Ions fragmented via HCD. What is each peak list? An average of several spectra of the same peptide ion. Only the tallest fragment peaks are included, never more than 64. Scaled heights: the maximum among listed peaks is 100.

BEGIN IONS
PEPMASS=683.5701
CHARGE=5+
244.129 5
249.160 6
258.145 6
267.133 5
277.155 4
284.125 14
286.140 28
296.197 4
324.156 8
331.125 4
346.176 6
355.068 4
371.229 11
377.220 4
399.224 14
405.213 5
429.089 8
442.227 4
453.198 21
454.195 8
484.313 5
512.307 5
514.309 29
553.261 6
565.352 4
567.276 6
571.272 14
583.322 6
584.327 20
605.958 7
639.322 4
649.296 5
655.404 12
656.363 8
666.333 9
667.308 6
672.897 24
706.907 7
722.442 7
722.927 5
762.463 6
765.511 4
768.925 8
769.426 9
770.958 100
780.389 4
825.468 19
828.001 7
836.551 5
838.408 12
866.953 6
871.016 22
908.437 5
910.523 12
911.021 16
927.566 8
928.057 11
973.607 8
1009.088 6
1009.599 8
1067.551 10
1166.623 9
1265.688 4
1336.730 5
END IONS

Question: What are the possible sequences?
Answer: SLGFFDLSSIDSQYLSIPVSQGVHAVHLLRK
Posterior probability: 0.99
Alternative assignments: none found

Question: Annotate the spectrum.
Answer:
ion	m/z
b3	258.145
int. DSQ	331.125
a4	377.220
b4	405.213
y14+++	514.309
y10++	565.352
a6	639.322
b6-H2O	649.296
b6	667.308
y12++	672.897
y13++	722.442
y6	765.511
y14++	770.958
b7	780.389
y7	836.551
y16++	871.016
y17++	927.566
y17++ isotope	928.057
y8	973.607
y18++	1009.088
y18++ isotope	1009.599
b10	1067.551
y23-NH3++	1265.688

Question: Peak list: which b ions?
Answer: b3, b4, b6, b7 and b10.

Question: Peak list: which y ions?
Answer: y6, y7, y8, y10, y12, y13, y14, y16, y17 and y18.

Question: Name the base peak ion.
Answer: The ion y14++ accounts for m/z 770.958: the last 14 residues (PVSQGVHAVHLLRK), charge 2+.